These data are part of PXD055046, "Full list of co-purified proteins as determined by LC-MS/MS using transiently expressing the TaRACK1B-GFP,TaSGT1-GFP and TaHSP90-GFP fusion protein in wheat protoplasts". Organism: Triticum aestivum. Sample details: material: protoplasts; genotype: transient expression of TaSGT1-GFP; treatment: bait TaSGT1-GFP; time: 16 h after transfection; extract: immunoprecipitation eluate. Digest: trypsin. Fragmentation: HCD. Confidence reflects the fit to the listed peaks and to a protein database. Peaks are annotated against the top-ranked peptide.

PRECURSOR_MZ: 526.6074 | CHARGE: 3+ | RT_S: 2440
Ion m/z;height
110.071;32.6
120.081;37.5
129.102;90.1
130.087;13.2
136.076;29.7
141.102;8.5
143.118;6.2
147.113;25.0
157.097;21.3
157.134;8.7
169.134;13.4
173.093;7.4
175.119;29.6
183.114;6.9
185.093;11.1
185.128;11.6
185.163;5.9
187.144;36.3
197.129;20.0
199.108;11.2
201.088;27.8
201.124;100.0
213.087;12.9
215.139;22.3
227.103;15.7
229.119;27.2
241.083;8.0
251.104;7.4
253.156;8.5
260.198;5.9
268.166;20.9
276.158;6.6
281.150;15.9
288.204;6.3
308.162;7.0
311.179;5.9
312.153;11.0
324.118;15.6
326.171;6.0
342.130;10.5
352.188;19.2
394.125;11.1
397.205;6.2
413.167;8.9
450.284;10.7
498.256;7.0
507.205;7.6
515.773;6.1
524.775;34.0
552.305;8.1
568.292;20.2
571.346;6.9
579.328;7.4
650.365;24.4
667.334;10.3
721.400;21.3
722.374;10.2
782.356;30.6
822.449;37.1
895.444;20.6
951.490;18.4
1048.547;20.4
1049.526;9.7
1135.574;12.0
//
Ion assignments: 175.119 (y1 +R) | 450.284 (y3 +FK) | 579.328 (y4 +E) | 650.365 (y5 +A) | 721.400 (y6 +A) | 822.449 (y7 +T) | 951.490 (y8 +E) | 1048.547 (y9 +P) | 524.775 (y9(2+)) | 1135.574 (y10 +S) | 568.292 (y10(2+)) | 229.119 (b2 +DL) | 515.773 (y9-H2O(2+)) | 312.153 (b3-H2O) | 201.124 (a2) | 120.081 (imm F)
Likeliest peptide: DLTLSPETAAEFKR
Est. probability: 99%
Chemical formula: C69H112N18O24 | Calculated monoisotopic mass: 1576.8097 Da | Precursor error: -5.9 ppm | Bonds covered: 10 of 13